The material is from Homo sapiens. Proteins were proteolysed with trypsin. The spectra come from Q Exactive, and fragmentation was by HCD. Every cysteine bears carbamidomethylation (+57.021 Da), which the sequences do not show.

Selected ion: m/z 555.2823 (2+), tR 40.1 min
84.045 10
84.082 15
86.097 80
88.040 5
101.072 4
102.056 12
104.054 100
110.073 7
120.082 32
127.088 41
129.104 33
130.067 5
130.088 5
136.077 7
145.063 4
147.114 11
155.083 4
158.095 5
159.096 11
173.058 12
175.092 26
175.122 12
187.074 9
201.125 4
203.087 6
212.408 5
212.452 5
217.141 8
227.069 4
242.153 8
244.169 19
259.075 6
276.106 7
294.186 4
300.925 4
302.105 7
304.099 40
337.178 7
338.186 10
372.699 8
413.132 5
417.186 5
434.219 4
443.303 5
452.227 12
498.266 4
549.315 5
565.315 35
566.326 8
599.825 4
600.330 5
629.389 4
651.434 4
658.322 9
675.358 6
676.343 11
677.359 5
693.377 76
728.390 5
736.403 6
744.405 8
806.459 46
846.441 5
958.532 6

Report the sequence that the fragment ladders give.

For the precursor at m/z 555.2823 in charge state 2+, the neutral mass is 1108.550 Da.

y fragments, read from the C-terminus, starting with one water and one proton (19.018):
y1 175.122: +156.104 = R
y2 338.186: +163.064 = Y
y3 452.227: +114.041 = N
y4 565.315: +113.088 = L/I
y5 693.377: +128.062 = Q
y6 806.459: +113.082 = L/I
Delta mass, final y ion to intact peptide (MH+): 303.10 = a gap, left open

We read the b series from the N-terminus, starting from a proton (1.007):
b2 173.058: +172.051 = a gap that may be D + G (this step gives no order)
b3 304.099: +131.041 = M
b4 417.186: +113.087 = L/I
b6 658.322: +241.136 = a gap that may be L/I + Q (this step gives no order)
Beyond the last b ion, up to the whole peptide (MH+, less water): 433.22 = a gap, left open

These steps get as far as {172.051}MLQLNYR, leaving the gaps open. L = Leu or Ile.

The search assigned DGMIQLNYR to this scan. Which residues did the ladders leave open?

172.051 = DG (calculated 172.048)
Peptide mass: 1108.534 Da (calculated).

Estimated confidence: very strong
Annotated peaks: 175.122 -> y1, 338.186 -> y2, 452.227 -> y3, 565.315 -> y4, 693.377 -> y5, 806.459 -> y6, 173.058 -> b2, 304.099 -> b3, 417.186 -> b4, 658.322 -> b6, 158.095 -> y1-NH3, 434.219 -> y3-H2O, 676.343 -> y5-NH3, 88.040 -> a1, 145.063 -> a2, 276.106 -> a3, 242.153 -> int. IQ, 84.045 -> Q-NH3 immonium, 86.097 -> L/I immonium, 101.072 -> Q immonium, 104.054 -> M immonium, 136.077 -> Y immonium